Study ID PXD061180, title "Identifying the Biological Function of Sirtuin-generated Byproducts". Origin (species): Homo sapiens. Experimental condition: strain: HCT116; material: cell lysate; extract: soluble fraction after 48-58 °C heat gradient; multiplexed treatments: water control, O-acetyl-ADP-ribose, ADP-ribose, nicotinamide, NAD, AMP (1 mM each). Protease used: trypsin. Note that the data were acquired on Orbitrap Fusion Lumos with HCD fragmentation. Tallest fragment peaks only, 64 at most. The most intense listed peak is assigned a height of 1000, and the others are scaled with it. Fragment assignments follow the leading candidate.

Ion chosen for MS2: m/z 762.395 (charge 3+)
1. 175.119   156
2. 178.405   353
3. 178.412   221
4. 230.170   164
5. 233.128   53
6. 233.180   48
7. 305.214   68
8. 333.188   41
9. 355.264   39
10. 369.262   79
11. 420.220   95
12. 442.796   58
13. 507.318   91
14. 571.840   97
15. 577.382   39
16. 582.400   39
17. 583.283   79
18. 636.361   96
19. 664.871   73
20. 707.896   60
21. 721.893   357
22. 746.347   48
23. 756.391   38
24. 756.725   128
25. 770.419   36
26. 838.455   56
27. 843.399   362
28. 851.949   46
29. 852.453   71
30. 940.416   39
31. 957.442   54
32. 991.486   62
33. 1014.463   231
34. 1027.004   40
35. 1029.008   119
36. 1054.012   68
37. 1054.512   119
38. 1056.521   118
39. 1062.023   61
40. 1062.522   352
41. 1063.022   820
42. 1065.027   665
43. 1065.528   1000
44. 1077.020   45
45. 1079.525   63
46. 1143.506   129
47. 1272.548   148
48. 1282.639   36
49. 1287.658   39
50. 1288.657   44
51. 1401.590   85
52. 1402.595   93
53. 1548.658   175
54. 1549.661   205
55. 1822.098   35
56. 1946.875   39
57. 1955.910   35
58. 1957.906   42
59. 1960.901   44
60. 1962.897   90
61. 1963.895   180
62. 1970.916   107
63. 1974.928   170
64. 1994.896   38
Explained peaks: y1 (175.119) | y3 (333.188) | y4 (420.220) | y5 (583.283) | y6 (746.347) | y7 (843.399) | y8 (957.442) | y9 (1014.463) | y10 (1143.506) | y11 (1272.548) | y12 (1401.590) | y13 (1548.658) | b1(2+) (369.262) | b2(2+) (442.796) | b3(2+) (507.318) | b4(2+) (571.840) | b5(2+) (636.361) | b6(2+) (664.871) | b7(2+) (721.893) | b8(2+) (770.419) | b9(2+) (851.949) | y8-17 (940.416) | precursor-18(3+) (756.391) | precursor-17(3+) (756.725) | whole tag (305.214) | b9(2+) isotope (852.453) | y12 isotope (1402.595) | y13 isotope (1549.661)
Sequences that fit: {"(tmtpro)-K(tmtpro)FEEEGNPYYSSAR": "99%"}
Mods: a TMTpro tag on the N-terminus and a TMTpro tag on K1
Formula: C90[13C]14H155N21[15N]4O32
Cleavages seen: 12 of 13
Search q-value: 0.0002
From protein: Methylcrotonoyl-CoA carboxylase beta chain, mitochondrial (MCCC2, Q9HCC0)
Protein positions: 512-525
Taxon: Homo sapiens
Neutral mass: 2284.163 Da
Stretches of unproven order: S12-A13